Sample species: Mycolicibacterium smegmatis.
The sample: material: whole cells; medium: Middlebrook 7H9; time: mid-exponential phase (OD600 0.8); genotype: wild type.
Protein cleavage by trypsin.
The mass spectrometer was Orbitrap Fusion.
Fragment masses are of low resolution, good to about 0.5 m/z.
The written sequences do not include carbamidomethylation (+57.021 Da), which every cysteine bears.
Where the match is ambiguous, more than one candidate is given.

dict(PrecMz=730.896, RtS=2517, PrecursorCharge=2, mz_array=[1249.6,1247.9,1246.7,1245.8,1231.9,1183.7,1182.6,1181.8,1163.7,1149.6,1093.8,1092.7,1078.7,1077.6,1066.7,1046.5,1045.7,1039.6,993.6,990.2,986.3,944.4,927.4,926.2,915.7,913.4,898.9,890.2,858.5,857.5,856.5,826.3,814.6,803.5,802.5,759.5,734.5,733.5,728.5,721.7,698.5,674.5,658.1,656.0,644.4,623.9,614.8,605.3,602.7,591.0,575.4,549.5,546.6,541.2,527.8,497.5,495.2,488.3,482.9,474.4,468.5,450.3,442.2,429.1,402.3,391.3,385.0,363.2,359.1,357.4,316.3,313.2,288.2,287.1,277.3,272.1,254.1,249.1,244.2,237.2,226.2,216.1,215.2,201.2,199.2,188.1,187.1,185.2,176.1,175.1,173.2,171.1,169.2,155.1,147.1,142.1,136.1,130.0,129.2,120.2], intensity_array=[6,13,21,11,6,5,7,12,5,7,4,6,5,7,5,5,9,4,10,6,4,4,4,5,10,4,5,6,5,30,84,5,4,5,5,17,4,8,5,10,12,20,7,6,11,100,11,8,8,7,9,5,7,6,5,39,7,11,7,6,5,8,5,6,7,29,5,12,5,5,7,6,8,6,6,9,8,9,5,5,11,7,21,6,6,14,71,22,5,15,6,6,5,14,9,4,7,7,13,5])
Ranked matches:
1) ITPGVHPDIELNR, probability 99%
Formula: C64H105N19O20 | Calculated monoisotopic mass: 1459.7783 Da | Bond coverage: 8 of 12 | From protein: Maltokinase (mak, A0R6D9) | Order taken from the database: I1-T2, G4-V5, I9-E10, L11-N12
Peak identities: y1 = 175.1, a2 = 187.1, b2 = 215.2, y2-17 = 272.1, y3 = 402.3, b5-18 = 450.3, y8-18^2 = 488.3, y8^2 = 497.5, y10^2 = 575.4, b6 = 605.3, y11^2 = 623.9, y5 = 644.4, y12^2 or a7 = 674.5, y6 = 759.5, y7 = 856.5, y7 iso1 = 857.5, y8 = 993.6, y10 = 1149.6, y11 = 1246.7, y11 iso1 = 1247.9